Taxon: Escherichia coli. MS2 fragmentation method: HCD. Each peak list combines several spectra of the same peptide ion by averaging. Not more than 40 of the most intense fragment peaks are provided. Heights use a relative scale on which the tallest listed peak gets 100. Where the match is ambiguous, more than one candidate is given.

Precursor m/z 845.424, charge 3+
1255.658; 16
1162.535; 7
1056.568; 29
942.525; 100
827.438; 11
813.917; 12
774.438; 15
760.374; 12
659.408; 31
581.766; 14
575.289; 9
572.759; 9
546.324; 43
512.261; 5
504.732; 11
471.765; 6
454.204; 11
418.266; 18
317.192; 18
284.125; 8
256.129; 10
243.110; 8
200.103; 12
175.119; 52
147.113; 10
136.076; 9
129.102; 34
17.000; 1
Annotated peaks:
mz,ion
147.113,y1
418.266,y4
546.324,y6
659.408,y7
774.438,y8
942.525,y10
471.765,y10++
1056.568,y11
1255.658,y13
575.289,b5
454.204,b8++
504.732,b9++
129.102,y1-H2O
581.766,b11-H2O++
200.103,AQ internal
243.110,QN internal
284.125,PAD internal
What it could be:
1. KM[Oxidation]VEAGQM[Oxidation]TATVAQNPADIGATGLK (firm, 99%)
Modified residues: oxidation on M2 and oxidation on M8
Formula: C105H180N30O38S2
Calculated monoisotopic mass: 2533.2516 Da
Matched intensity: 72%
Cleavages seen: 11 of 24
Protein match: D-allose-binding periplasmic protein (alsB, P39265)
Taxon: Escherichia coli
Order taken from the database: K1-A5, G6-M8, A10-V12, A13-Q14, P16-A17, G20-A21, T22-L24